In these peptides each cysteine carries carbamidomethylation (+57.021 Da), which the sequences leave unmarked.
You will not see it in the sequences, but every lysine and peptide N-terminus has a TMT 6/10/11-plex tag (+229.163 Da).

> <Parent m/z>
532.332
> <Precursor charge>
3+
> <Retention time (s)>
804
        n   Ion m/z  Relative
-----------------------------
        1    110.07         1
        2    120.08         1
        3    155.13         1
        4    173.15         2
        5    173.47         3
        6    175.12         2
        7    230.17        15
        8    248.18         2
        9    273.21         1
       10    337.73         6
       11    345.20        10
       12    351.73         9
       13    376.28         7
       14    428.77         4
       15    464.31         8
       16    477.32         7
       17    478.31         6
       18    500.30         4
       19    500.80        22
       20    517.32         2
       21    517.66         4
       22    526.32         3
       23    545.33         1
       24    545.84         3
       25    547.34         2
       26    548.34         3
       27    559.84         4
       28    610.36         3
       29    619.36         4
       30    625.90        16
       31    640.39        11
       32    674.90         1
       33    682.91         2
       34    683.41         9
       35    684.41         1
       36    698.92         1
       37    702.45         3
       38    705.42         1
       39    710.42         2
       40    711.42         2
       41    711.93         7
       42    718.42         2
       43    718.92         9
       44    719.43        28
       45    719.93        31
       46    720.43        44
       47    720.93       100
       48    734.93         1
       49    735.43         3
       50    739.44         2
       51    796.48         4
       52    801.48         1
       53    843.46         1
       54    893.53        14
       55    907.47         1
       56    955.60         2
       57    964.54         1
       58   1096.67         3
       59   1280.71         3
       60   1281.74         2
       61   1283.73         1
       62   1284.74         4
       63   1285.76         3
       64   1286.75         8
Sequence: N(deam)KPGVYTK [99%]
Chemical formula: C65[13C]12H126N13[15N]3O19; Calculated mass: 1593.9699 Da; Explained intensity: 25%; Bonds covered: 7 of 7; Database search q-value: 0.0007; Observed mass: 1593.974 Da; Stretches of unproven order: none
Assignments: 230.17 (intact tag), 345.20 (b1), 351.73 (b2++), 376.28 (y1), 428.77 (b4++), 477.32 (y2), 478.31 (b5++), 526.32 (precursor-H2O+++), 559.84 (b6++), 610.36 (b7++), 625.90 (y7++), 640.39 (y3), 702.45 (b2), 796.48 (y5), 893.53 (y6), 955.60 (b5)

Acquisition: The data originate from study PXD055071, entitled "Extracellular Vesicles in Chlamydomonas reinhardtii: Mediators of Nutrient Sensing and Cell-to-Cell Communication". This sample is of Chlamydomonas reinhardtii origin. Recorded for this sample: material: extracellular vesicles from culture medium. For digestion, trypsin was used. Recorded with HCD fragmentation (instrument: Orbitrap Fusion).